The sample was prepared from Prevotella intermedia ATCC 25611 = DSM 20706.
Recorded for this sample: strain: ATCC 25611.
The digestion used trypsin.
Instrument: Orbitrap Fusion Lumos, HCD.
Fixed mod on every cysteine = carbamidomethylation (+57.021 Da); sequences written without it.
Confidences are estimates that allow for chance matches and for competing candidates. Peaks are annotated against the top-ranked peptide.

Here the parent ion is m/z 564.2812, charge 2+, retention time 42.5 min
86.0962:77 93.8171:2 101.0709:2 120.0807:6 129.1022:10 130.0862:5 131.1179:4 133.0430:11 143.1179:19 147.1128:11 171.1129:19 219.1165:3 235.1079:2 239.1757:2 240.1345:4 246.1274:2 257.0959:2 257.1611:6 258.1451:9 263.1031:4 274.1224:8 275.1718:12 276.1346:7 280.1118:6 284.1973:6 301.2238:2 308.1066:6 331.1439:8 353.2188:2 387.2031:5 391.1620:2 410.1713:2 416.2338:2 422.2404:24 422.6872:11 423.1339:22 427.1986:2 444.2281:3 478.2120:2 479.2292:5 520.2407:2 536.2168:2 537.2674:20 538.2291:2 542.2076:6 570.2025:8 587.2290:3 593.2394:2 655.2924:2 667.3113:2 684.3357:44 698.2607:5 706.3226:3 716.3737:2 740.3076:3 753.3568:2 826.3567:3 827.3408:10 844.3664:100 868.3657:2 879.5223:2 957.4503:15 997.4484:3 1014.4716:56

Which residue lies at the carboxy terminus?
Residue: lysine (K).

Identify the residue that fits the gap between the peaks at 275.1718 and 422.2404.
Difference 147.0686, in line with phenylalanine (F) (residue mass 147.0684).

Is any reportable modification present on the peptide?
Negative.

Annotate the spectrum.
86.10 (immonium L/I), 101.07 (immonium Q), 120.08 (immonium F), 129.10 (y1-18), 130.09 (y1-17), 133.04 (immonium C(cam)), 143.12 (a2), 147.11 (y1), 171.11 (b2), 235.11 (int(FD-28)), 246.13 (int(IC-28)), 257.16 (y2-18), 258.15 (y2-17), 263.10 (int(FD)), 274.12 (int(IC)), 275.17 (y2), 276.13 (int(FQ)), 280.11 (int(CF-28)), 284.20 (b3), 308.11 (int(CF)), 331.14 (int(GIC)), 391.16 (int(DFQ)), 410.17 (int(FDF)), 416.23 (a4), 422.24 (y3), 422.69 (y6(2+)), 423.13 (int(CFD)), 444.23 (b4), 478.21 (int(GICF)), 479.23 (y7(2+)), 520.24 (y4-17), 536.22 (int(ICFD)), 537.27 (y4), 538.23 (int(FDFQ)), 570.20 (int(CFDF)), 667.31 (y5-17), 684.34 (y5), 706.32 (b6), 826.36 (y6-18), 827.34 (y6-17), 844.37 (y6), 957.45 (y7), 997.45 (y8-17), 1014.47 (y8)

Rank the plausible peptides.
LGICFDFQK 99%

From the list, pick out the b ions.
b2, b3, b4 and b6.

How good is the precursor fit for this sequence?
With a calculated m/z of 564.2813, the error comes to -0.2 ppm.

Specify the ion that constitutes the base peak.
The peak at m/z 844.3664 is y6: the last 6 residues (CFDFQK), charge 1+.